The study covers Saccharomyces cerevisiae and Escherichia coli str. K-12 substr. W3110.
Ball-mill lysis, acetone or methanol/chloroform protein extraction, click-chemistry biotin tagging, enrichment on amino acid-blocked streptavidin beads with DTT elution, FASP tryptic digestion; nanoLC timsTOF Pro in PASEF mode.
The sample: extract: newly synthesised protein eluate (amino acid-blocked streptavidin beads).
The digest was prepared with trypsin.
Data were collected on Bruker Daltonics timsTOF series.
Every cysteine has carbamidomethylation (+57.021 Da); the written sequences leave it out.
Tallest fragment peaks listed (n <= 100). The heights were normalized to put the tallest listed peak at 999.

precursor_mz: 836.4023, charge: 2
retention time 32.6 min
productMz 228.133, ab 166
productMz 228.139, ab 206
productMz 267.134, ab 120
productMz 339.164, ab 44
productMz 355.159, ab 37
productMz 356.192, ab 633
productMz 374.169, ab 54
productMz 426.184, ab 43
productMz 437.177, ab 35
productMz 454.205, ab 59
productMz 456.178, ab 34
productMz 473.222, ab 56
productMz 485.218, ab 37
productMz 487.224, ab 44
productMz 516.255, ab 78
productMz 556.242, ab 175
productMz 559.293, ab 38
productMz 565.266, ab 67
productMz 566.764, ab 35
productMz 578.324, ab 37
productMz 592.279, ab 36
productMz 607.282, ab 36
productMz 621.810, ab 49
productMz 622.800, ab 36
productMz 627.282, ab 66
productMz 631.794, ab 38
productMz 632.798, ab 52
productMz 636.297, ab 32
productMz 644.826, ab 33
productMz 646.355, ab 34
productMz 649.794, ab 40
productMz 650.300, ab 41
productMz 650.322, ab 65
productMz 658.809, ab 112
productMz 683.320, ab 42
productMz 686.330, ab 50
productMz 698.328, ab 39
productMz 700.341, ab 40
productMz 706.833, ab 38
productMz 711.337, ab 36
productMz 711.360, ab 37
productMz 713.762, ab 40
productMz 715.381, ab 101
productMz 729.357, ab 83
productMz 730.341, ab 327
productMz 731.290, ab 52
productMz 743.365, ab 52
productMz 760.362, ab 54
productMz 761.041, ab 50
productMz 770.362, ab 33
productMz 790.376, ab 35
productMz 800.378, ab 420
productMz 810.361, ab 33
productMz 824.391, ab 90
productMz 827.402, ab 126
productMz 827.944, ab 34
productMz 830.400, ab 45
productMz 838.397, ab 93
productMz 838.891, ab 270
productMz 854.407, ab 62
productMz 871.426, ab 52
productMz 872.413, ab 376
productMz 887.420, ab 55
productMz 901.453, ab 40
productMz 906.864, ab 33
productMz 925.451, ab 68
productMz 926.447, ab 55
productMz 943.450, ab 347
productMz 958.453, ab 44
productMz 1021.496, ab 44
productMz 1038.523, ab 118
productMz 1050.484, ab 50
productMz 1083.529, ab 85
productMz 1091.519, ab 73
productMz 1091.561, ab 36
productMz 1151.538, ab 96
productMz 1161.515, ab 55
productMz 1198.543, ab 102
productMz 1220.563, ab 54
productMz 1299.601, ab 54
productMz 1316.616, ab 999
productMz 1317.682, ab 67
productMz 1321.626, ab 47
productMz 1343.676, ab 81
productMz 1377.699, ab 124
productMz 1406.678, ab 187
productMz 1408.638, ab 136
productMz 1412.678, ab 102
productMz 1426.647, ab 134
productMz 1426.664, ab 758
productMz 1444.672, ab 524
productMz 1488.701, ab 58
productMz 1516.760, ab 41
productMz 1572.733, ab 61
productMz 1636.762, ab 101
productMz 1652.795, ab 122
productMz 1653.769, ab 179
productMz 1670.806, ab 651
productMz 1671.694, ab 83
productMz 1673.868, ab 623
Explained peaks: {"1316.616": "y12", "1426.664": "y13-18", "356.192": "b3", "1444.672": "y13", "872.413": "y8", "943.450": "y9", "730.341": "y6", "228.133": "b2", "827.402": "parent-18^2", "267.134": "y2", "658.809": "y12^2", "729.357": "b6", "925.451": "b9-17", "565.266": "b5-17", "854.407": "b8-17", "1572.733": "y14", "1488.701": "b14-18", "926.447": "b9-17 isotope", "374.169": "int(PEF)", "1299.601": "y12-17", "871.426": "b8", "621.810": "b12^2", "339.164": "b3-17", "487.224": "y4", "650.300": "y12-17^2", "355.159": "int(QPE)", "711.337": "b6-18"}
Top hit: VQQPEFAAAKDGYTF, 99%
Calculated monoisotopic mass: 1670.7940 Da | Precursor mass error: -2.4 ppm | Matched intensity: 45% | Backbone bonds with an ion: 10 of 14 | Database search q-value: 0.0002 | Protein: Isocitrate lyase (aceA, P0A9G6) | Location: 382-396 | Species: Escherichia coli | Specificity: one end was not made by the enzyme | Order not shown by the fragments: P4-F6, K10-D11, T14-F15